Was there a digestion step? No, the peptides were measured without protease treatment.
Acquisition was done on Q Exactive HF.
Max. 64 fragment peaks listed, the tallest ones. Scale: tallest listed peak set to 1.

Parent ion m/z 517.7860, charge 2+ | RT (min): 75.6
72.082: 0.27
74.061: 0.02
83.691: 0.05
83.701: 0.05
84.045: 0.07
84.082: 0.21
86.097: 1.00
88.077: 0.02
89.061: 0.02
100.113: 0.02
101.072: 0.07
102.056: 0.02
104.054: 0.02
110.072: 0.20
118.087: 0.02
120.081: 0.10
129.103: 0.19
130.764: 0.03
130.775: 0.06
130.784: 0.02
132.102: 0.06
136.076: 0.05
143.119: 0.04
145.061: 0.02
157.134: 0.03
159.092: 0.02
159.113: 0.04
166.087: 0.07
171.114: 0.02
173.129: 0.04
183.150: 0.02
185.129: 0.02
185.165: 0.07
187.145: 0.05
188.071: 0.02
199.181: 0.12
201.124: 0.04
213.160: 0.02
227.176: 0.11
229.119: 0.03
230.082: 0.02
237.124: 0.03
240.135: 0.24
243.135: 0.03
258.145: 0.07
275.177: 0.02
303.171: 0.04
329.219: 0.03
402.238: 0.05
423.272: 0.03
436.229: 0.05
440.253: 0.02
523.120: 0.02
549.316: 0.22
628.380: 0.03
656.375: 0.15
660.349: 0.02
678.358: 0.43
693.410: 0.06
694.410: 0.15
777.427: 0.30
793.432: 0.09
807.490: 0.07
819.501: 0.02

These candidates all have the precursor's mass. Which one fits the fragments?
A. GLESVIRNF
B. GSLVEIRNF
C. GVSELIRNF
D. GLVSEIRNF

(B)
Matching b and y ions: 4 for A, 7 for B, 3 for C and 5 for D.

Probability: 99%
Annotated peaks:
mz,ion
72.082,immonium V
84.045,immonium E-H2O
86.097,immonium L/I
102.056,immonium E
120.081,immonium F
145.061,b2
166.087,y1
173.129,internal SL-CO
185.165,internal LV-CO
201.124,internal SL
213.160,internal LV
229.119,internal VE
240.135,b3-H2O
243.135,internal EI
258.145,b3
436.229,y3
549.316,y4
660.349,y5-H2O
678.358,y5
777.427,y6